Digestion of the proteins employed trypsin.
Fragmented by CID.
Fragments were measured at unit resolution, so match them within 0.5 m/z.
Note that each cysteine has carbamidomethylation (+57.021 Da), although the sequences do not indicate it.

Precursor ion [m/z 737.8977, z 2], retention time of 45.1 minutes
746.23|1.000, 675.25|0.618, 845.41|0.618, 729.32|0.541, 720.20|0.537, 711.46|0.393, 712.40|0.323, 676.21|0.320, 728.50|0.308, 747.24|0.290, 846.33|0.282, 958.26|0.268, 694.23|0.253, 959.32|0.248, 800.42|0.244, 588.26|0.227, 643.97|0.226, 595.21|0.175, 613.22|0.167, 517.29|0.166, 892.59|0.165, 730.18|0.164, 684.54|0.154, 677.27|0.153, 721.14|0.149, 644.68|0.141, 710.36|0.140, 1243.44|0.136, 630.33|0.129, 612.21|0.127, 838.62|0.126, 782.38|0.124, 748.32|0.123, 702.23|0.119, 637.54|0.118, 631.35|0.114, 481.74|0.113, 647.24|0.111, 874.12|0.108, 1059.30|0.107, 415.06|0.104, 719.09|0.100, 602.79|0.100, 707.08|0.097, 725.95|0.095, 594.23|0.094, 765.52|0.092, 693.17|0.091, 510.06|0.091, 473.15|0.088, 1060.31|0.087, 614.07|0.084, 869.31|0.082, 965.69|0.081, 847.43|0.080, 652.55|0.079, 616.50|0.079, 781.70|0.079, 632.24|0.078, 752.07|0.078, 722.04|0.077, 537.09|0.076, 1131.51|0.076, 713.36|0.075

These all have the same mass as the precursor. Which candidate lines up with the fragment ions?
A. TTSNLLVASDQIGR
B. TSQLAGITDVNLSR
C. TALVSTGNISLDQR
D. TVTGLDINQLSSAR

Final answer: A, TTSNLLVASDQIGR.

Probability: 0.99
Annotated peaks: 473.15: y4+ | 517.29: b5+ | 588.26: y5+ | 612.21: b6-H2O+ | 613.22: b6-NH3+ | 614.07: b6-NH3+ isotope | 630.33: b6+ | 675.25: y6+ | 676.21: y6+ isotope | 728.50: precursor-H2O++ | 746.23: y7+ | 747.24: y7+ isotope | 782.38: b8-H2O+ | 800.42: b8+ | 845.41: y8+ | 846.33: y8+ isotope